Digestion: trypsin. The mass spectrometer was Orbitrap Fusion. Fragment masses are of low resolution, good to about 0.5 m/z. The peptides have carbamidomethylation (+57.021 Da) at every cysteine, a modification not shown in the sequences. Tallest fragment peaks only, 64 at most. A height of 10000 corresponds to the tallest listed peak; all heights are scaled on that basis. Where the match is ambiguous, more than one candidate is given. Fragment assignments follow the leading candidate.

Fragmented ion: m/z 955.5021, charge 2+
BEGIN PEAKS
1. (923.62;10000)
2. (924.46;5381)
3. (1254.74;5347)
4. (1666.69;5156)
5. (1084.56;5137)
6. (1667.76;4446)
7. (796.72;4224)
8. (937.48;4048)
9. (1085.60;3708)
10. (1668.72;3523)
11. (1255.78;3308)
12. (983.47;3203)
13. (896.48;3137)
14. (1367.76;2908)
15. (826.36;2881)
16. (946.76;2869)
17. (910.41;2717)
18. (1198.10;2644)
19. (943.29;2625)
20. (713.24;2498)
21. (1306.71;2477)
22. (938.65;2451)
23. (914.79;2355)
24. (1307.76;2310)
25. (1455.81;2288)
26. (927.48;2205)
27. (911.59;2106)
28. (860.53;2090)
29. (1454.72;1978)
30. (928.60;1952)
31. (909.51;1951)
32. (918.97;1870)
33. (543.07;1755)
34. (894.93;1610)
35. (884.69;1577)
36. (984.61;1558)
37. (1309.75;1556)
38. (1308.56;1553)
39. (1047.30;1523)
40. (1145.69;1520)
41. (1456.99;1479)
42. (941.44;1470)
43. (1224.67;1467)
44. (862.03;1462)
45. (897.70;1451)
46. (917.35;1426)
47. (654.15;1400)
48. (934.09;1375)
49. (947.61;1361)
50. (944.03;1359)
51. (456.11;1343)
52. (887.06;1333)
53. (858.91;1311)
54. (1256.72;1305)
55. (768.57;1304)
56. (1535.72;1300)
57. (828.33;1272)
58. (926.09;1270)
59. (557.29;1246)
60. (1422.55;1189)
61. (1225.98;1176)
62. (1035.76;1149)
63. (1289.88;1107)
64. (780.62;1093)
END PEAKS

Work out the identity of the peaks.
[(557.29, "y5"), (896.48, "y8 +PLE"), (983.47, "y9 +S"), (1084.56, "y10 +T"), (1254.74, "y12 +GL"), (1367.76, "y13 +L"), (1454.72, "y14 +S"), (796.72, "y15(2+) +H"), (456.11, "b3 +[Acetyl]-M[Oxidation]EH"), (543.07, "b4 +S"), (713.24, "b6 +LG"), (826.36, "b7 +L"), (927.48, "b8 +T"), (1224.67, "b11 +SPL"), (1666.69, "b15"), (1422.55, "b13-H2O"), (1535.72, "b14-H2O"), (984.61, "y9 iso1"), (1085.60, "y10 iso1"), (1255.78, "y12 iso1"), (1667.76, "b15 iso1")]

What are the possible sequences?
[Acetyl]-M[Oxidation]EHSLGLTSPLESILPK
Conf.: 0.99

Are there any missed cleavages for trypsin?
There are none.